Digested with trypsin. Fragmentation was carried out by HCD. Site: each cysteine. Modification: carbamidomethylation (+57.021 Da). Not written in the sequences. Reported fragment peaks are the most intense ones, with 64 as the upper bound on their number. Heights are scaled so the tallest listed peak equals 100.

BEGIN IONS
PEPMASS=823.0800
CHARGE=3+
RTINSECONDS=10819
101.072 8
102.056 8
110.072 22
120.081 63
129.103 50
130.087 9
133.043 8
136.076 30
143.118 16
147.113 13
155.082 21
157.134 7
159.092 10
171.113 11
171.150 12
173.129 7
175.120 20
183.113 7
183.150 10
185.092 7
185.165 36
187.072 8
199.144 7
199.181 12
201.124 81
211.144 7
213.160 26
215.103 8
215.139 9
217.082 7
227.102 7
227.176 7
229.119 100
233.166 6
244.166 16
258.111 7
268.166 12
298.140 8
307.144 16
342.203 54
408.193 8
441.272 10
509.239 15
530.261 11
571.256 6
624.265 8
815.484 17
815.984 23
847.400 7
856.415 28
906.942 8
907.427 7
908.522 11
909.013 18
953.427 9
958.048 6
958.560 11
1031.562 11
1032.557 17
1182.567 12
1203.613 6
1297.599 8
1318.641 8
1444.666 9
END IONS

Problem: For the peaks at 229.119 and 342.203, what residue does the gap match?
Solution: Observed 113.084, residue mass 113.084, matched to leucine or isoleucine (L/I).

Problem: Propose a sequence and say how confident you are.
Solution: DLLVVDTPGLFDTKESLDTTCK
Probability correct: 0.99

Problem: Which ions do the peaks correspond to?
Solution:
102.06 imm E
120.08 imm F
129.10 y1-H2O
130.09 y1-NH3
133.04 imm C(cam)
143.12 internal GL-CO
147.11 y1
155.08 internal PG
171.11 internal GL
171.15 internal VV-CO
185.17 internal LV-CO
199.14 internal VV
199.18 internal LL-CO
201.12 a2
213.16 internal LV
215.10 internal VD
217.08 internal DT
227.18 internal LL
229.12 b2
268.17 internal PGL
307.14 y2
342.20 b3
408.19 y3
441.27 b4
509.24 y4
530.26 internal PGLFD
624.27 y5
856.42 y15(2+)
906.94 y16(2+)
953.43 y8
1182.57 y10
1297.60 y11
1444.67 y12